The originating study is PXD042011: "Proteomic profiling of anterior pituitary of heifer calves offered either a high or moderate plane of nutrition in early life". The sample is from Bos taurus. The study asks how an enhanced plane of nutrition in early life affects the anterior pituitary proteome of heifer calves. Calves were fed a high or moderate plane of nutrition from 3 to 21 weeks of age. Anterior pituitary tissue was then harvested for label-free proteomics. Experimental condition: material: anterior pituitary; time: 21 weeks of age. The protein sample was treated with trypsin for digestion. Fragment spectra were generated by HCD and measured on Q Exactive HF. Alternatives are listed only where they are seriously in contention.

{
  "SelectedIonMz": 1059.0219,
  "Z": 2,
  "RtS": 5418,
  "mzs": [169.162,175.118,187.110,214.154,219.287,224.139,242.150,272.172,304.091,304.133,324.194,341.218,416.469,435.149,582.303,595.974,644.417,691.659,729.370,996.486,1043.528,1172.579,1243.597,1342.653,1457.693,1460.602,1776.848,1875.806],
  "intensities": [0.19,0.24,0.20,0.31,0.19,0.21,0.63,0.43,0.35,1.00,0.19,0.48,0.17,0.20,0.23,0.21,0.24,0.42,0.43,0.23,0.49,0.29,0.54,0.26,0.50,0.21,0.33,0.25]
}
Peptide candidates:
- QLVTSMDVAETNVFFYPR (99%)
Molecular formula: C96H145N23O29S | Calculated mass: 2116.0299 Da | Matched intensity: 53% | Cleavages seen: 10 of 17 | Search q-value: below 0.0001 | Protein match: SEC24 homolog C, COPII coat complex component (SEC24C, E1BIU0) | Protein's organism: Bos taurus | Measured neutral mass: 2116.029 Da
Ions assigned: 242.15 is b2 | 1243.60 is y10 | 1457.69 is y12 | 1043.53 is y8 | 341.22 is b3 | 729.37 is y5 | 272.17 is y2 | 214.15 is a2 | 1172.58 is y9 | 175.12 is y1 | 582.30 is y4 | 224.14 is b2-H2O | 324.19 is b3-NH3